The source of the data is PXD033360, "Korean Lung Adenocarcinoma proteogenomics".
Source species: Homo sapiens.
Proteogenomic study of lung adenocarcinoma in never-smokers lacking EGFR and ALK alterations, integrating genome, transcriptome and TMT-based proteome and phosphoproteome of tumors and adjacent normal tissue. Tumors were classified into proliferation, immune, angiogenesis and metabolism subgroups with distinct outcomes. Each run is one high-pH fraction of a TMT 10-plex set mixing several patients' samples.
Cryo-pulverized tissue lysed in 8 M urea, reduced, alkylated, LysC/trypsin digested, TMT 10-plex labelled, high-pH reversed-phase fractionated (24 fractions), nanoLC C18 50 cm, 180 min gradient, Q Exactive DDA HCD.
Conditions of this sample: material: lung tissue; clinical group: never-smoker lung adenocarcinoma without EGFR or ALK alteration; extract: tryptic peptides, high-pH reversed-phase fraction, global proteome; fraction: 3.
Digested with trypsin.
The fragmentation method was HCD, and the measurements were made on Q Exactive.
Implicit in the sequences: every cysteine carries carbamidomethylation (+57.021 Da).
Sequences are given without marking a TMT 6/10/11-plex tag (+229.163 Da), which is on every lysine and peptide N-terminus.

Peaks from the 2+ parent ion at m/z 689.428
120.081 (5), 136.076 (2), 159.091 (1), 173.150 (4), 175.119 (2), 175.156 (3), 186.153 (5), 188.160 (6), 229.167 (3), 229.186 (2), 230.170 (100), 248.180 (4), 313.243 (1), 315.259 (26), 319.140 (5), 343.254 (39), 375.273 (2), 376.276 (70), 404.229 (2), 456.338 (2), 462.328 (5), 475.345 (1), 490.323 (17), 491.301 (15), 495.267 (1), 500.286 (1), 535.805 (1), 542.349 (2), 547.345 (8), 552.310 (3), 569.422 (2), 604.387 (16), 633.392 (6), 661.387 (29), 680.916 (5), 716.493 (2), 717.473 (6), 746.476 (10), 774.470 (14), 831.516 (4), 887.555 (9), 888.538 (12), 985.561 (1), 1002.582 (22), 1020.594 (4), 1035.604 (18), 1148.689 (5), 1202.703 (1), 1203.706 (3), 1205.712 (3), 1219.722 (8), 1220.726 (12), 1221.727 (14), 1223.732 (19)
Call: LFGNILDK (very strong)
PTMs: only the fixed ones
Monoisotopic mass: 1376.8433 Da
Backbone bonds with an ion: 7 of 7
Protein match: DNA (cytosine-5)-methyltransferase 1 (DNMT1, P26358)
Species: Homo sapiens
Annotation:
- 120.081: immonium F
- 230.170: whole tag
- 315.259: a1
- 319.140: internal FGN
- 343.254: b1
- 376.276: y1
- 462.328: a2
- 490.323: b2
- 491.301: y2
- 547.345: b3
- 604.387: y3
- 633.392: a4
- 661.387: b4
- 680.916: precursor-17(2+)
- 717.473: y4
- 746.476: a5
- 774.470: b5
- 831.516: y5
- 887.555: b6
- 888.538: y6
- 985.561: b7-17
- 1002.582: b7
- 1035.604: y7